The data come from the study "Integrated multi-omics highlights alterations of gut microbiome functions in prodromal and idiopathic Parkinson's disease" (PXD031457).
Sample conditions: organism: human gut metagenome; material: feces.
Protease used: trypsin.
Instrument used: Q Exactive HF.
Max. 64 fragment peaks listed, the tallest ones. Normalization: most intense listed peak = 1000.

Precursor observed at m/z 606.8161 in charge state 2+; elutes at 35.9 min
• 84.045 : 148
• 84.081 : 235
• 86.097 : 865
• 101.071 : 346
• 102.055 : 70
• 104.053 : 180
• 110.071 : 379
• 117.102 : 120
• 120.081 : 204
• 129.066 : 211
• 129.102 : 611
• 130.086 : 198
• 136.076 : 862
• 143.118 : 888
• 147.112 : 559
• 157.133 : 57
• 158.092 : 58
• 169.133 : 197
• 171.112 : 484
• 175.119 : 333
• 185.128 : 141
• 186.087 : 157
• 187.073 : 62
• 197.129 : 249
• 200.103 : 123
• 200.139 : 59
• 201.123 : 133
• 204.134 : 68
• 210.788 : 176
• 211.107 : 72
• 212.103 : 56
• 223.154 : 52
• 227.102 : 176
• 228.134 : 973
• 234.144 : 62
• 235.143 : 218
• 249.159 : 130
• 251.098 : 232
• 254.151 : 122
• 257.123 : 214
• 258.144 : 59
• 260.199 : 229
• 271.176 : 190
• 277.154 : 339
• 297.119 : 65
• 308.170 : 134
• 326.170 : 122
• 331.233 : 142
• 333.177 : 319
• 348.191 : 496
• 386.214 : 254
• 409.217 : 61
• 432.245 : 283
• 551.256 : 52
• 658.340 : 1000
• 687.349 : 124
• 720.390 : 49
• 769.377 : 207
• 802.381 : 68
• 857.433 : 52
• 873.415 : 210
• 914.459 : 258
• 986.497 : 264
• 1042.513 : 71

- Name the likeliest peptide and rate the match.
  GLGAGAQPEVGQ[Deamidated]K
Match probability: 98%

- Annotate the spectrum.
  y1 (147.112); y3 (333.177); y4 (432.245); y6 (658.340); y8 (857.433); y9 (914.459); y11 (1042.513); b2 (171.112); b3 (228.134); y1-H2O (129.102); y1-NH3 (130.086); y2-H2O (258.144); y7-NH3 (769.377); b6-H2O (409.217); a2 (143.118); a3 (200.139); internal GA (129.066); internal GAG (186.087); internal GQ[Deamidated] (187.073); internal AQ (200.103); internal PE (227.102); internal GAQ (257.123); internal PEV (326.170); imm E-H2O (84.045); imm K-NH3 (84.081); imm L/I (86.097); imm Q (101.071); imm E (102.055)

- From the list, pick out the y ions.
  y1, y3, y4, y6, y8, y9 and y11.

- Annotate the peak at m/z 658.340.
  The signal at m/z 658.340 corresponds to y6, namely the last 6 residues (PEVGQK), charge 1+.

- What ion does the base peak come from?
  m/z 658.340 represents y6, namely the last 6 residues (PEVGQK), charge 1+.